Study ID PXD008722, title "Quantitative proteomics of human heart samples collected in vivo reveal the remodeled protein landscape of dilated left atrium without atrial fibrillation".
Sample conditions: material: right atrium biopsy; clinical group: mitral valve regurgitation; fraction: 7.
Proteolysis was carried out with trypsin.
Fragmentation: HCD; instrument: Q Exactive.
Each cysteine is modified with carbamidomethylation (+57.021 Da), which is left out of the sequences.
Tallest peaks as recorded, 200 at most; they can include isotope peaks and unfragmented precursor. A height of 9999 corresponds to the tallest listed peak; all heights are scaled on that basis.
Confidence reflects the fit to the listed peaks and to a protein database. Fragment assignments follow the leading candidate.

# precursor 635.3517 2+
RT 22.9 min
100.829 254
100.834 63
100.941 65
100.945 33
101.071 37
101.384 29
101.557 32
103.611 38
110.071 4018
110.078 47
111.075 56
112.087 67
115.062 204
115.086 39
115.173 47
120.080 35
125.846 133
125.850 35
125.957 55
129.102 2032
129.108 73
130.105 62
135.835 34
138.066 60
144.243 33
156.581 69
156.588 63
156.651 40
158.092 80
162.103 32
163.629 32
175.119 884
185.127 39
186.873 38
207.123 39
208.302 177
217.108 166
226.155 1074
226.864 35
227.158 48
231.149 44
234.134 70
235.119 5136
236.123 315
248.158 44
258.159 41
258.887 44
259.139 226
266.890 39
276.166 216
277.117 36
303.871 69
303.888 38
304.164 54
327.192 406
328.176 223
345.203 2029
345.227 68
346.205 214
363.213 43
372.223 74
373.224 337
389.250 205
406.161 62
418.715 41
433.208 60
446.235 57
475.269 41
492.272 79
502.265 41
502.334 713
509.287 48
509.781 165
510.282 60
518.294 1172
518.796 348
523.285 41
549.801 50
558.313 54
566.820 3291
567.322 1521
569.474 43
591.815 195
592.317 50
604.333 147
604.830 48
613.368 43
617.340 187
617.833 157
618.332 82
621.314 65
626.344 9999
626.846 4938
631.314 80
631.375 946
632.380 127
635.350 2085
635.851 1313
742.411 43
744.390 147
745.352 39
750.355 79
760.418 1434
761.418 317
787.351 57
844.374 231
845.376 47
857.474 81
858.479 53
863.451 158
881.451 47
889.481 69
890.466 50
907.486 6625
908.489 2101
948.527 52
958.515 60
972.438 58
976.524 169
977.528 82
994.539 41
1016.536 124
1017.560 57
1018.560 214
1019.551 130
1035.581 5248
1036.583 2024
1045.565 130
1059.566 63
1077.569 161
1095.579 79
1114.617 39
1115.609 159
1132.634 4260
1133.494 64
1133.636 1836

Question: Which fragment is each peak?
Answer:
ion	m/z
y1	175.119
y2	276.166
y3	389.250
y4	502.334
y5	631.375
y6	760.418
y7	907.486
y8	1035.581
y8^2	518.294
y9	1132.634
y9^2	566.820
b2	235.119
b3	363.213
b7	881.451
b8	994.539
b9	1095.579
y1-NH3	158.092
y2-NH3	259.139
y3-NH3	372.223
y5-H2O	613.368
y6-H2O	742.411
y7-H2O	889.481
y7-NH3	890.466
y8-NH3	1018.560
y8-H2O^2	509.287
y8-NH3^2	509.781
y9-H2O	1114.617
y9-NH3	1115.609
y9-NH3^2	558.313
b2-H2O	217.108
b3-H2O	345.203
b4-H2O	492.272
b5-H2O	621.314
b6-H2O	750.355
b8-H2O	976.524
b9-H2O	1077.569
a2	207.123
p-H2O^2	626.344
p^2	635.350
PK internal	226.155
FE internal	277.117
PKF internal	373.224
FEE internal	406.161
PKFE internal	502.265
PKFEEI internal	744.390
immonium H	110.071
immonium R-NH3	112.087
immonium F	120.080
immonium H+i	111.075
PK internal+i	227.158
b2+i	236.123
b3-H2O+i	346.205
y8-NH3^2+i	510.282
y8^2+i	518.796
y9^2+i	567.322
p-H2O^2+i	626.846
y5+i	632.380
p^2+i	635.851
y6+i	761.418
y7+i	908.489
b8-H2O+i	977.528
y8+i	1036.583
y9+i	1133.636

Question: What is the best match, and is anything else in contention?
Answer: HPKFEEILTR, probability 0.99